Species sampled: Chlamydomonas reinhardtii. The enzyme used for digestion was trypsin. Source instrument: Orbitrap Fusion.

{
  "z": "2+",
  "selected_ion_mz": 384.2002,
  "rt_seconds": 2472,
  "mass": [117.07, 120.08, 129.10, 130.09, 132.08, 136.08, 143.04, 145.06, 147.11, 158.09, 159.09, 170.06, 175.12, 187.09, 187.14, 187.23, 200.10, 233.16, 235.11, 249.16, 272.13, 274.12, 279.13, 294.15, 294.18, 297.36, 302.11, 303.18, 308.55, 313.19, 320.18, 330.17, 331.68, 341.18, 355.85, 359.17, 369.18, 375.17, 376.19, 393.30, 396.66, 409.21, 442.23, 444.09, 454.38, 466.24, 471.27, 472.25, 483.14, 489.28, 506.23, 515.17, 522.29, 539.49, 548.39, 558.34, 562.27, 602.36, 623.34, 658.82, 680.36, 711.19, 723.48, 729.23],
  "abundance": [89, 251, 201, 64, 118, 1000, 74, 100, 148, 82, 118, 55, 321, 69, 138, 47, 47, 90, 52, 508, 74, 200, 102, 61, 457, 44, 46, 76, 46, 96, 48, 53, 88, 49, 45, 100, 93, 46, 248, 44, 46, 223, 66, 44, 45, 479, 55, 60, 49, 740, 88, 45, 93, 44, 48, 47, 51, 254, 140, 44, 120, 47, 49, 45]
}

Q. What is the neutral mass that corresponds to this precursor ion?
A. Neutral mass = 2 × (m/z − 1.00728) = 766.386 Da.

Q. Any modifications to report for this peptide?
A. Modifications to report: none.

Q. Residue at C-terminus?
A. Lysine, written K.

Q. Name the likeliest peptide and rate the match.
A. SGTIDFK
Confidence: 0.99

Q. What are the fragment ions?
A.
117.07,a2
120.08,imm F
129.10,y1-H2O
130.09,y1-NH3
145.06,b2
147.11,y1
294.18,y2
330.17,int(TID)
331.68,y6-H2O^2+
341.18,b4-H2O
409.21,y3
522.29,y4
623.34,y5
680.36,y6

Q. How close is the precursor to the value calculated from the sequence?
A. The expected m/z is 384.2003, making the error -0.4 ppm.

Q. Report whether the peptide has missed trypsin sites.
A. No, none.

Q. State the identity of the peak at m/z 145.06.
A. m/z 145.06 is due to b2, that is, the first 2 residues (SG), charge 1+.

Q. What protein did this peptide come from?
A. EF-hand domain-containing protein (CHLRE_16g650750v5, A0A2K3CSU1), residues 84 to 90.